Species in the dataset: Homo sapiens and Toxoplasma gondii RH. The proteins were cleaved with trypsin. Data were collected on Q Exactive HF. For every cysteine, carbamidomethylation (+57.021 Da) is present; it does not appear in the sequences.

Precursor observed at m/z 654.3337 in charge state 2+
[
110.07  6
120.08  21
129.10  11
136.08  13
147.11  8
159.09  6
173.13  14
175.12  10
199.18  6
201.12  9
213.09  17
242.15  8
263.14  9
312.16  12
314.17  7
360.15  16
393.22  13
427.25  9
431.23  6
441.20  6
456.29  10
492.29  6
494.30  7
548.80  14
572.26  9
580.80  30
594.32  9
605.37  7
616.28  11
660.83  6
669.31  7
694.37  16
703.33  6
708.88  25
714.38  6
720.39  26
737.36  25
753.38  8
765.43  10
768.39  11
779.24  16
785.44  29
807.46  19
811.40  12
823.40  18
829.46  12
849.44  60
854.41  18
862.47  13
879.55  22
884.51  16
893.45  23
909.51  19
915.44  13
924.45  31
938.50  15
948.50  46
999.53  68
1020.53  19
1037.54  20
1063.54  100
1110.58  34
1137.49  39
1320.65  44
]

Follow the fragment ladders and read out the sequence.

Neutral mass 1306.653 Da (precursor m/z 654.3337, 2+).

Beginning at water plus a proton (19.018), read the y ions from the C-terminus:
y1 147.11: +128.09 = K
y3 393.22: +246.11 = a gap that may be M(+15.99) + V (this step gives no order)
y4 492.29: +99.07 = V
y5 605.37: +113.08 = L/I
y6 720.39: +115.02 = D
y7 849.44: +129.05 = E
y8 948.50: +99.06 = V
y9 1063.54: +115.04 = D
Interval from the last y ion to the full peptide (MH+): 244.12 = a gap that may be F + P, or L/I + M (this step gives no order)

Reading from the N-terminal end, the b series starts at a proton (1.007):
b? 360.15: +359.14 = residues left unassigned
b? 915.44: +555.29 = residues left unassigned
From the last b ion up to MH+ less water: 374.21 = residues left unassigned

So far the sequence reads (244.12 Da)DVEDLV(246.11 Da)K, with masses in place of the unread parts. L is written for L/I.

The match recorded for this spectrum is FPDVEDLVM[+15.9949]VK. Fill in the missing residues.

244.12: FP, 244.121 by calculation
246.11: M[+15.9949]V, 246.104 by calculation
Calculated mass 1306.648 Da; observed 1306.653 Da.

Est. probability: 99%
Peaks accounted for:
* 1063.54 = y9
* 999.53 = y9-CH4SO
* 849.44 = y7
* 948.50 = y8
* 580.80 = y10++
* 785.44 = y7-CH4SO
* 720.39 = y6
* 120.08 = F immonium
* 360.15 = b3
* 884.51 = y8-CH4SO
* 548.80 = y10-CH4SO++
* 393.22 = y3
* 915.44 = b8
* 312.16 = int. PDV
* 129.10 = y1-H2O
* 147.11 = y1
* 669.31 = int. PDVEDL
* 605.37 = y5
* 441.20 = int. PDVE
* 492.29 = y4